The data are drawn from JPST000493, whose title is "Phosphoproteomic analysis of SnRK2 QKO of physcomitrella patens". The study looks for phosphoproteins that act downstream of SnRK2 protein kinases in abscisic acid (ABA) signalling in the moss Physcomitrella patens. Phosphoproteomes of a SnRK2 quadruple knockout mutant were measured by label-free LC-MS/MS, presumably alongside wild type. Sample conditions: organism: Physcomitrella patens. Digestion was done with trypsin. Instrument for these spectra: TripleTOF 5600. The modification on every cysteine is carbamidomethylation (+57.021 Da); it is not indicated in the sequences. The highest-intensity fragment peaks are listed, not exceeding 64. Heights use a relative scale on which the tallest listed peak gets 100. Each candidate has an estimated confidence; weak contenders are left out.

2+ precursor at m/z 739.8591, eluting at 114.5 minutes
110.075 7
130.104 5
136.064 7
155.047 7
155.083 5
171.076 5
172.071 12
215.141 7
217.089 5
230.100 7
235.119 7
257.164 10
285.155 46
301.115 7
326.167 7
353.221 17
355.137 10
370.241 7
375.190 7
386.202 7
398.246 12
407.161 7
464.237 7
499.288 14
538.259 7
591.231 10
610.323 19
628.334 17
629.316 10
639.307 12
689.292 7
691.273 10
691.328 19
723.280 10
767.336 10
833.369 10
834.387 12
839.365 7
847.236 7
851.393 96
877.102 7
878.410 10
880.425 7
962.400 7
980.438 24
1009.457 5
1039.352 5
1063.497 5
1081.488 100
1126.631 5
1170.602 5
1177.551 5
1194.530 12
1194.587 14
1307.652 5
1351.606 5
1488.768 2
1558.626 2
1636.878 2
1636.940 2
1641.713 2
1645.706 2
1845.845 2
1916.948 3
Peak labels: 155.047 b2-17, 172.071 b2, 215.141 internal-IT, 257.164 a3, 285.155 b3, 398.246 b4, 499.288 b5, 538.259 y4, 610.323 b6-18, 628.334 b6, 639.307 y5, 833.369 y7-18, 851.393 y7, 980.438 y8, 1081.488 y9, 1177.551 y10-17, 1194.587 y10, 1307.652 y11
Assignment: GNLITEPDTYNNK 0.99
Formula: C63H99N17O24 | Theoretical neutral mass: 1477.7049 Da | Matched intensity: 57% | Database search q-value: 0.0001 | Observed mass: 1477.704 Da